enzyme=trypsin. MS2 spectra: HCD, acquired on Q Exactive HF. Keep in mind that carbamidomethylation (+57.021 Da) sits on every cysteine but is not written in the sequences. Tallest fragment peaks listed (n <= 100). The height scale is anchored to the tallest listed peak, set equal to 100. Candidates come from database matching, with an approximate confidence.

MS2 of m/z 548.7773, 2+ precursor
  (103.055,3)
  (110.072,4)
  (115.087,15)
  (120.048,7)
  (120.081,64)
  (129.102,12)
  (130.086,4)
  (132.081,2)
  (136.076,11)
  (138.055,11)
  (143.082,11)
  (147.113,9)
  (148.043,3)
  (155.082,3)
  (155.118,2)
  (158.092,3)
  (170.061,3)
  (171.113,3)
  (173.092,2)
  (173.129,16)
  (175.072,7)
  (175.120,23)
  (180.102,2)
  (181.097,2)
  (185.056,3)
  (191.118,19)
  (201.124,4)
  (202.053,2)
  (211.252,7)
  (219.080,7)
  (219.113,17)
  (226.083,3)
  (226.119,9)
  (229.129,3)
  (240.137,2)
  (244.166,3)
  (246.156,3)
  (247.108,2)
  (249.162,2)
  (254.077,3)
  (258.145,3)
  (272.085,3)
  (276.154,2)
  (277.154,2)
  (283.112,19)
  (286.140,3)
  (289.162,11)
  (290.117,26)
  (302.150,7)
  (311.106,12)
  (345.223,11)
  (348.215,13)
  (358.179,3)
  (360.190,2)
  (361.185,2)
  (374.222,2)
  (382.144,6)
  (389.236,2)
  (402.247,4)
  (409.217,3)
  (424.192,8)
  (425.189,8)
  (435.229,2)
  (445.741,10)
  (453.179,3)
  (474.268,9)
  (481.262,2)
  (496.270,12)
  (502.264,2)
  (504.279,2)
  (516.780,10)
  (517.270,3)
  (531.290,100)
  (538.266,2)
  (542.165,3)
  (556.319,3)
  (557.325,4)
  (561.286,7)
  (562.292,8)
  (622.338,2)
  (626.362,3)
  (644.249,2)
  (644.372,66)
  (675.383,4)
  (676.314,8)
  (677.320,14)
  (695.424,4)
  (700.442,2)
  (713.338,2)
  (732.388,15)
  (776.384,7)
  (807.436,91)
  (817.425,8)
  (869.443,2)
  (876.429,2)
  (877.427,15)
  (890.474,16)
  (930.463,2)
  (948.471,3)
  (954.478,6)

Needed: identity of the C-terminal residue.
Arginine, i.e. R.

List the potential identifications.
AAM(ox)YLGEVAR (near certain, 99%)

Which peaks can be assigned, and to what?
175.120 y_1 | 246.156 y_2 | 345.223 y_3 | 474.268 y_4 | 531.290 y_5 | 644.372 y_6 | 807.436 y_7 | 954.478 y_8 | 143.082 b_2 | 290.117 b_3 | 453.179 b_4 | 158.092 y_1-NH3 | 229.129 y_2-NH3 | 626.362 y_6-H2O | 890.474 y_8-CH4SO | 226.119 b_3-CH4SO | 502.264 b_5-CH4SO | 115.087 a_2 | 516.780 p-CH4SO++ | 171.113 int. LG | 219.080 int. AM(ox) | 277.154 int. YL | 283.112 int. M(ox)Y-CO | 286.140 int. GEV | 311.106 int. M(ox)Y | 382.144 int. AM(ox)Y | 424.192 int. M(ox)YL | 136.076 Y immonium

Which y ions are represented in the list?
y1, y2, y3, y4, y5, y6, y7 and y8.